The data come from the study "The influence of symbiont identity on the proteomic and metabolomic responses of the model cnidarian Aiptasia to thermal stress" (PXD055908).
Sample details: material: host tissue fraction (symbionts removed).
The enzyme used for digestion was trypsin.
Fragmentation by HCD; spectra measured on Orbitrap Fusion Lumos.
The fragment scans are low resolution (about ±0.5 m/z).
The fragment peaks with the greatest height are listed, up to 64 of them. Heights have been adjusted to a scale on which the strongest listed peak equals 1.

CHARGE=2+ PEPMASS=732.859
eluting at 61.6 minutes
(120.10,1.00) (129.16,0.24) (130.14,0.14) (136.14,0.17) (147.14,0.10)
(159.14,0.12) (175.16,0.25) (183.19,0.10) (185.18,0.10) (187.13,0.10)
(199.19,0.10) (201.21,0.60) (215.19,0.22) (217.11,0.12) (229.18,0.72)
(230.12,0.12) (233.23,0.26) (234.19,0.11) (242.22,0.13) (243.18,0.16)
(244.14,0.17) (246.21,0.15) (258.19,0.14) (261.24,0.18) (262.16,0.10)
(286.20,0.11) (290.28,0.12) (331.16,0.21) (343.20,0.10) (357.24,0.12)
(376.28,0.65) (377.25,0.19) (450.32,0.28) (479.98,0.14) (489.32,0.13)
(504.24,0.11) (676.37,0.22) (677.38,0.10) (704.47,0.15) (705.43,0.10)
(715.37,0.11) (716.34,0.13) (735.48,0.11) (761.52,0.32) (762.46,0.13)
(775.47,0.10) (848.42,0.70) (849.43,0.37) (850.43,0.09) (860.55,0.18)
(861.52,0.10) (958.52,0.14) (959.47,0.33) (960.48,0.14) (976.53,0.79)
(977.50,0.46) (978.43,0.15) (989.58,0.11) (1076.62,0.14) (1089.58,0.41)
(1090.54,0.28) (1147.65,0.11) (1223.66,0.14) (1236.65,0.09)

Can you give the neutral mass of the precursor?
It is 1463.703 Da, since (m/z − 1.00728) × 2 gives that value.

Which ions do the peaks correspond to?
Imm-F (120.10), y1 (175.16), a2 (201.21), b2 (229.18), y2 (246.21), b3 (376.28), b3+i (377.25), y4 (450.32), b4 (489.32), y6 (676.37), y6+i (677.38), b6-17 or y7-18 (715.37), y7-17 (716.34), y8 (848.42), y8+i (849.43), y9-18 (958.52), y9-17 (959.47), y9-17+i (960.48), y9 (976.53), y9+i (977.50), y10 (1089.58), y10+i (1090.54), y11 (1236.65)

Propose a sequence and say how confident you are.
DLFLQDGPEGFAR
Chance of being right: 99%

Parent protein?
Pyruvate carboxylase (A0A913X010), residues 560 to 572.

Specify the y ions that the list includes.
y1, y2, y4, y6, y8, y9, y10 and y11.

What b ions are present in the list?
b2, b3 and b4.

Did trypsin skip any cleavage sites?
It has none.